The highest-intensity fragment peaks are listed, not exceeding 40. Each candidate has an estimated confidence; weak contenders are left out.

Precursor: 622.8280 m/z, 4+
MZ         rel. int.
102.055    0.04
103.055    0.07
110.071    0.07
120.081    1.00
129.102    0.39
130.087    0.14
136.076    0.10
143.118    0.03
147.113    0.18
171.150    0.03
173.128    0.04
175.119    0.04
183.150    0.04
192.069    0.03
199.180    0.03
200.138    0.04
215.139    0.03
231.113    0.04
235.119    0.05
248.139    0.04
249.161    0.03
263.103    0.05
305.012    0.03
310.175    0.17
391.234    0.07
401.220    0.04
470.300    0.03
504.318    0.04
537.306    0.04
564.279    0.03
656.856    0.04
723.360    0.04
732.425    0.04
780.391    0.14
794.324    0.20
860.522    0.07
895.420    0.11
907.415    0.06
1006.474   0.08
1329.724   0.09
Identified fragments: y1+ (147.113), y2+ (310.175), y4+ (537.306), y6+ (723.360), y7+ (780.391), y8+ (895.420), y1-H2O+ (129.102), y1-NH3+ (130.087), b12-H2O+ (1329.724), a2+ (248.139), internal PH (235.119), internal FD (263.103), internal PHIES (564.279), immonium E (102.055), immonium H (110.071), immonium F (120.081), immonium Y (136.076)
Ranking:
1) QFGIKPIPHIESVFDGGENIYK, good
Molecular formula: C116H174N28O33
Error: +1.2 ppm
Explained intensity: 70%
Source protein: 5-amino-6-(5-phospho-D-ribitylamino)uracil phosphatase YwtE (ywtE, P96741)

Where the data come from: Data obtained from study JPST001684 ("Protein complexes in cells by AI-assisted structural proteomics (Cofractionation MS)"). The sample analysed here came from Bacillus subtilis subsp. subtilis str. 168. The sample: strain: 168. The protease here was trypsin. The instrument used was Q Exactive.